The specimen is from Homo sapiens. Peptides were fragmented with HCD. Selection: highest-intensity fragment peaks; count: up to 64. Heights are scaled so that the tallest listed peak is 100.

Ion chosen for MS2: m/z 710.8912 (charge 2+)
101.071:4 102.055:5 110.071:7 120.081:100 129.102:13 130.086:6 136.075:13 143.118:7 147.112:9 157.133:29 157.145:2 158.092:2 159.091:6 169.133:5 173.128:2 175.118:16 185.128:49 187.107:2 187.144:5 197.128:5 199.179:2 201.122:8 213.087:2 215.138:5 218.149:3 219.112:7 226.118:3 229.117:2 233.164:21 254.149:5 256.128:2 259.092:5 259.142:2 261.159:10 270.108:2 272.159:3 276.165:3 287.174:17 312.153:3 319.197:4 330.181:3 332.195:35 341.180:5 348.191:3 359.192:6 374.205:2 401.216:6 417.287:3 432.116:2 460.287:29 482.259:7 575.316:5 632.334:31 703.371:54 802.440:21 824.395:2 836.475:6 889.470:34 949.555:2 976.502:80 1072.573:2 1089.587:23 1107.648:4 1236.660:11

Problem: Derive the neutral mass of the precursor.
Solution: From (m/z − 1.00728) × 2 we get 1419.768 Da.

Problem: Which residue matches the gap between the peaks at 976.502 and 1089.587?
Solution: The gap amounts to 113.085; the matching residue is leucine or isoleucine (L/I) at residue mass 113.084.

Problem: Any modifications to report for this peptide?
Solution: Negative.

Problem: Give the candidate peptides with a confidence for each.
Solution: LAFLSSVAGDALTR (near certain)

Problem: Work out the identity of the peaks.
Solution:
y1: 175.12
y2: 276.17
y4: 460.29
y5: 575.32
y6: 632.33
y7: 703.37
y8: 802.44
y9: 889.47
y10: 976.50
y11: 1089.59
y12: 1236.66
b2: 185.13
b3: 332.20
y1-NH3: 158.09
y2-NH3: 259.14
a2: 157.13
int. LS-CO: 173.13
int. SV: 187.11
int. LT-CO: 187.14
int. LT-H2O: 197.13
int. LS: 201.12
int. LT: 215.14
int. AF: 219.11
int. FL-CO: 233.16
int. FL: 261.16
int. FLS-H2O: 330.18
int. FLS: 348.19
imm F: 120.08